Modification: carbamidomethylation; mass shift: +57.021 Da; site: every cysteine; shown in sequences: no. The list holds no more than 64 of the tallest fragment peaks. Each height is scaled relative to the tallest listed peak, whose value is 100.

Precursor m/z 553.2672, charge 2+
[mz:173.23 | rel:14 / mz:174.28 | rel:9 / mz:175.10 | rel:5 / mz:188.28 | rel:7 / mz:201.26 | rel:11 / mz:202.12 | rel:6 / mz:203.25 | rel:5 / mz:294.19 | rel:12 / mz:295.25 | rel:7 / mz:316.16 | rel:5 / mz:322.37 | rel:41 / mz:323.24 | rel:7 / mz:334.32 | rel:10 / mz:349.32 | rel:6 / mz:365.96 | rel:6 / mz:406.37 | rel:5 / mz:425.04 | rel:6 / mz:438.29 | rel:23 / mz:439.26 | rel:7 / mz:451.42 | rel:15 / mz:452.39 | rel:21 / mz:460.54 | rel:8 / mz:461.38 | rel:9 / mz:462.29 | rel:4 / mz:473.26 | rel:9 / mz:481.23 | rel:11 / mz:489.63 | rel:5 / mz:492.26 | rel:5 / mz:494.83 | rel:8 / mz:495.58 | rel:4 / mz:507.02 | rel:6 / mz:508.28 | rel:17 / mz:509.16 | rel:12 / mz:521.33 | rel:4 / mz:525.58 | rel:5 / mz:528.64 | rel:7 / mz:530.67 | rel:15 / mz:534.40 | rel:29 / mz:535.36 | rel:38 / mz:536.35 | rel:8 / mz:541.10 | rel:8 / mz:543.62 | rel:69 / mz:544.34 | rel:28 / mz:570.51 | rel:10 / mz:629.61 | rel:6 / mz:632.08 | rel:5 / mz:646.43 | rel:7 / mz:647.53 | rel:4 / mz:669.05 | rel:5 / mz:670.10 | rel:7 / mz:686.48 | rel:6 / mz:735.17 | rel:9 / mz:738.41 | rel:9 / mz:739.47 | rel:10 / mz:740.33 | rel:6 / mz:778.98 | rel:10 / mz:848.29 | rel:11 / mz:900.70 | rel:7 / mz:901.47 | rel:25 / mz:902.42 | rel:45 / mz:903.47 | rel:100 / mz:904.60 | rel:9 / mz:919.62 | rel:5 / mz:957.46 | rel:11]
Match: WASN[+0.9840]GETALR
Confidence: likely, 80%
Also possible: none of these, long shot, 20%
Peak assignments:
| m/z | ion |
|---|---|
| 451.42 | y9-18(2+) |
| 544.34 | prec-18(2+) |
| 848.29 | y8 |
| 901.47 | y9-18 |
| 902.42 | y9-17 |
| 919.62 | y9 |

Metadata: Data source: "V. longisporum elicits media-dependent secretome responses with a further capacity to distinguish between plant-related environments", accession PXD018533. Derived from Verticillium longisporum. The sample: strain: Vl43; material: culture supernatant (exoproteome); medium: simulated xylem medium; time: 4 days in test medium after 4 days pre-culture. enzyme=trypsin. Precursors were fragmented using CID; instrument: LTQ Orbitrap Velos. Fragment tolerance: 0.5 m/z.